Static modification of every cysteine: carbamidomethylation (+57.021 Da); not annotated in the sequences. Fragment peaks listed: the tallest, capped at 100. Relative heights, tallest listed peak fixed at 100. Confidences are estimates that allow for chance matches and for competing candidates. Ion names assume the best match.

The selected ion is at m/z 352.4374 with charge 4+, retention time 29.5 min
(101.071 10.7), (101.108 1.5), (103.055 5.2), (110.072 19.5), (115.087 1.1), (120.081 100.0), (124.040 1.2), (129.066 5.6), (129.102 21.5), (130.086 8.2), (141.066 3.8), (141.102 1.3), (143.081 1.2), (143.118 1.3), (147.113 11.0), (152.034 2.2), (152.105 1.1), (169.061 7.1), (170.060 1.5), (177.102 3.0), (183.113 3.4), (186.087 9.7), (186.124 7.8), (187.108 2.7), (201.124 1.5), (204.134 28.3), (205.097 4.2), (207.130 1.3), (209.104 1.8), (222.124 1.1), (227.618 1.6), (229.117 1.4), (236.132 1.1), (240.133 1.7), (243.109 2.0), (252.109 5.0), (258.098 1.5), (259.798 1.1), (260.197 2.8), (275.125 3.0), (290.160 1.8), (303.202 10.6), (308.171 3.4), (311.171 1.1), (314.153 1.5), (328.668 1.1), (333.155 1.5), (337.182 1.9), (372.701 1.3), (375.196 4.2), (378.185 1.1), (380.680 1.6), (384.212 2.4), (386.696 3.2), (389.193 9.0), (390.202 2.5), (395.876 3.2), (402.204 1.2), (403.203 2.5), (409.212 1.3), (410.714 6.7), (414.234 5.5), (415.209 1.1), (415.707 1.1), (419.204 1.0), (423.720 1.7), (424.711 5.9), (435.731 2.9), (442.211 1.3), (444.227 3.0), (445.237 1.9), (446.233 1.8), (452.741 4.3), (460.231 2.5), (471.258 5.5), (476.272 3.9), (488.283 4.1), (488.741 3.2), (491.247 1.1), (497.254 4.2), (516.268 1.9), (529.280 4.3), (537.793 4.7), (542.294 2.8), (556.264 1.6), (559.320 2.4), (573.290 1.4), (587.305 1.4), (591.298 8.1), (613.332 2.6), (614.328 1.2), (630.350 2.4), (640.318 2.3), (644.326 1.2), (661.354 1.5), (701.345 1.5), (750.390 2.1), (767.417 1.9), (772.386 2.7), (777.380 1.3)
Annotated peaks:
* 147.113 = y1
* 204.134 = y2
* 303.202 = y3
* 152.105 = y3 2+
* 488.283 = y5
* 559.320 = y6
* 767.417 = y8
* 384.212 = y8 2+
* 452.741 = y9 2+
* 537.793 = y11 2+
* 205.097 = b2
* 333.155 = b3
* 640.318 = b6
* 777.380 = b7
* 389.193 = b7 2+
* 259.798 = b7 3+
* 424.711 = b8 2+
* 460.231 = b9 2+
* 488.741 = b10 2+
* 129.102 = y1-H2O
* 130.086 = y1-NH3
* 186.124 = y2-H2O
* 187.108 = y2-NH3
* 414.234 = y4-NH3
* 471.258 = y5-NH3
* 236.132 = y5-NH3 2+
* 542.294 = y6-NH3
* 613.332 = y7-NH3
* 750.390 = y8-NH3
* 444.227 = y9-NH3 2+
* 529.280 = y11-NH3 2+
* 380.680 = b7-NH3 2+
* 415.707 = b8-H2O 2+
* 177.102 = a2
* 115.087 = AA-CO internal
* 129.066 = AG internal
* 143.081 = AA internal
* 186.087 = GQ internal
* 209.104 = HA internal
* 243.109 = GQG internal
* 275.125 = HH internal
* 308.171 = GIH internal
* 101.071 = immonium Q
* 101.108 = immonium K
* 110.072 = immonium H
* 120.081 = immonium F
First choice: FGQGIHHAAGQVGK (confidence 99%)
Mods: none; Formula: C62H95N21O17; Calculated monoisotopic mass: 1405.7215 Da; Explained intensity: 73%; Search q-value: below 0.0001; From protein: Suprabasin (SBSN, Q6UWP8); Species: Homo sapiens; Observed mass: 1405.720 Da

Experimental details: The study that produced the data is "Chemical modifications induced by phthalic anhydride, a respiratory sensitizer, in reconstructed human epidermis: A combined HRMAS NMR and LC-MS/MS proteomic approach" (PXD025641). This sample is of Homo sapiens origin. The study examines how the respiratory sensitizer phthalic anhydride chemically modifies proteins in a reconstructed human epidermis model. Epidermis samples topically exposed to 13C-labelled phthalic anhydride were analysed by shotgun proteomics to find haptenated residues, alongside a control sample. Sample conditions: material: reconstructed human epidermis. Digest: trypsin. The spectra were recorded on Q Exactive HF.